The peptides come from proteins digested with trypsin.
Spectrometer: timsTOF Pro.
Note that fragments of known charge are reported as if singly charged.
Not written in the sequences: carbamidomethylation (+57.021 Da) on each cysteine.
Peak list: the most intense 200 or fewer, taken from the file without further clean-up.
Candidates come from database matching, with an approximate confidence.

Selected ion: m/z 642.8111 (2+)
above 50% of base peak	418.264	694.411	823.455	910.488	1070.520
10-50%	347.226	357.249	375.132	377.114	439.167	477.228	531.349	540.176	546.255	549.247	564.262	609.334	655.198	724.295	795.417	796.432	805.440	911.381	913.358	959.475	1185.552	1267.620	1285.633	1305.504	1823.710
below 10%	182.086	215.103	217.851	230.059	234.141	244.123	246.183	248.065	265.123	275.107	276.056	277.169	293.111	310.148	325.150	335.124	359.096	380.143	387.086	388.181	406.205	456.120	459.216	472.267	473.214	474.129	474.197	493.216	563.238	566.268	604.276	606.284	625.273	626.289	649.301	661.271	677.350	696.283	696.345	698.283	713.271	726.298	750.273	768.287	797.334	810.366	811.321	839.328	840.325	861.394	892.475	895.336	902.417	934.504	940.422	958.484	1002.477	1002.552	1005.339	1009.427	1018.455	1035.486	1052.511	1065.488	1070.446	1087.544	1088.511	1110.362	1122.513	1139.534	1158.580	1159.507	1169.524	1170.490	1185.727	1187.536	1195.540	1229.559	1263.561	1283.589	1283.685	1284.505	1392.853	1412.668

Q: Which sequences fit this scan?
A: VDCSEYLALSK 99%

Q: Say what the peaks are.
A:
b(2)	215.103
y(2)	234.141
internal-EY	293.111
y(3)	347.226
b(3)	375.132
internal-CSE	377.114
internal-SEY	380.143
y(4)	418.264
y(5)	531.349
internal-CSEY	540.176
y(6)	694.411
y(7)-H2O	805.440
y(7)	823.455
y(8)-H2O	892.475
y(8)	910.488
y(9)-H2O	1052.511
y(9)	1070.520
y(10)	1185.552